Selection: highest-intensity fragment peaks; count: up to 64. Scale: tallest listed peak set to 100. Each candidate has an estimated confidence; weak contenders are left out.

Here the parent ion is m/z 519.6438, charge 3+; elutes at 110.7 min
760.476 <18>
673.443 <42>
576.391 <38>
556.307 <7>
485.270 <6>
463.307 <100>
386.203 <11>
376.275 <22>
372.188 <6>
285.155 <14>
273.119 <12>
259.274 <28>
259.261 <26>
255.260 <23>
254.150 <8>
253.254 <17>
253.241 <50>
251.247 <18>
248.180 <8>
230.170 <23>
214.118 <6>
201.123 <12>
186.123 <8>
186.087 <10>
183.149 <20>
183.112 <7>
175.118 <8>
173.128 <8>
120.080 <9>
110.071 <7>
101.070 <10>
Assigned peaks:
- y2, 463.307
- y4, 673.443
- y3, 576.391
- intact tag, 230.170
- y1, 376.275
- y5, 760.476
- internal-ANV, 285.155
- internal-SAN, 273.119
- b2, 201.123
- b4, 386.203
- imm(Q), 101.070
- internal-AN, 186.087
- a2, 173.128
- internal-NV-CO, 186.123
- b3-H2O, 254.150
- b2-H2O, 183.112
- b6, 556.307
- internal-SANV, 372.188
- b5, 485.270
- internal-NV, 214.118
Sequence: LSANVALQSPISK(+229.16) (confidence 99%)
Modified residues: a TMT 6/10/11-plex tag on K13; Theoretical neutral mass: 1555.9136 Da; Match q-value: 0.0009

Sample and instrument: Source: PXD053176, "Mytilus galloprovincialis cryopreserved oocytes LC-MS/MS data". Sample species: Mytilus galloprovincialis. Conditions of this sample: material: oocytes; multiplexed conditions: seawater control, DMSO 1.5 M, ethylene glycol 1.5 M, each cryoprotectant with flash freezing or monitored slow freezing; fraction: 5. Proteins were cut into peptides with trypsin. The instrument was LTQ Orbitrap Elite.